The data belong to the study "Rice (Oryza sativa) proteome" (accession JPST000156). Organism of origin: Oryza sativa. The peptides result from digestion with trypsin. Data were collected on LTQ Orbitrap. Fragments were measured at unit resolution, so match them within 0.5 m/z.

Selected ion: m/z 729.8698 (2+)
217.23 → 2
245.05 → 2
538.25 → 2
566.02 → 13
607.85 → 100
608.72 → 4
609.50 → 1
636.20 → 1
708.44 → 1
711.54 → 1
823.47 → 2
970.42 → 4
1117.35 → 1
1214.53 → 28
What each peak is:
- 970.42: y8
- 1214.53: y10
- 607.85: y10^2+
- 245.05: b2
- 636.20: b5
What it could be: {"MIPFFDFSVVEK": "90%"}
Mods: none; Error: -1.0 ppm; Source protein: Eukaryotic translation initiation factor 3 subunit A (Os01g0120800, Q0JR43); Taxon: Oryza sativa; Observed mass: 1457.725 Da; Order taken from the database: M1-I2, P3-F4, D6-K12